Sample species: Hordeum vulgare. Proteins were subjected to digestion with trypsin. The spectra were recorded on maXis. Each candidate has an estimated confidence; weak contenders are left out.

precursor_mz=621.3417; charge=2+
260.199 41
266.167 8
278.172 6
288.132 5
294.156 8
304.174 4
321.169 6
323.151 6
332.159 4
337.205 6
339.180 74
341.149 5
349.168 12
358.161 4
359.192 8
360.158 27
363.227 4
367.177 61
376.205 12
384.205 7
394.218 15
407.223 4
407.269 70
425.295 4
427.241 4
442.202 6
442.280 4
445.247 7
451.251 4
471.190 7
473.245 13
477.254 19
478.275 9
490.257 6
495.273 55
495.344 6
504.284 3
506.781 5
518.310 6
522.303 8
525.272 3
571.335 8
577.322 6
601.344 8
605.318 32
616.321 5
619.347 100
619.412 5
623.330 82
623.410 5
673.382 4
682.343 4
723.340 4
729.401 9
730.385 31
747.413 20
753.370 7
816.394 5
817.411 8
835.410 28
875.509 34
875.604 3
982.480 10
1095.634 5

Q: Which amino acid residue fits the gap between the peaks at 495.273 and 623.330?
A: A residue mass of 128.059, that of glutamine (Q), matches the observed gap of 128.057.

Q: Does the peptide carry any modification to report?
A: No, nothing to report.

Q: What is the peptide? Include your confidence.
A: {"TGAHKQPDFLK": 0.99}

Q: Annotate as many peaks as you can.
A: 619.347 y(5); 623.330 b(6); 339.180 a(4); 407.269 y(3); 367.177 b(4); 495.273 b(5); 260.199 y(2); 875.509 y(7); 605.318 b(6)-18; 730.385 y(6)-17; 835.410 b(8); 360.158 internal PDF; 747.413 y(6); 477.254 b(5)-18; 473.245 internal PDFL; 349.168 b(4)-18; 982.480 b(9); 729.401 y(6)-18; 601.344 y(5)-18; 522.303 y(4); 817.411 b(8)-18; 506.781 y(8)^2; 341.149 internal QPD; 504.284 y(4)-18

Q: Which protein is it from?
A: glutathione transferase (F2E3X9), residues 38 to 48; the same sequence is also encoded elsewhere (other genes: 1).

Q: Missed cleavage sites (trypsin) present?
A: After K5; 1 in total.

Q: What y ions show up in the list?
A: y2, y3, y4, y5, y6, y7 and y8.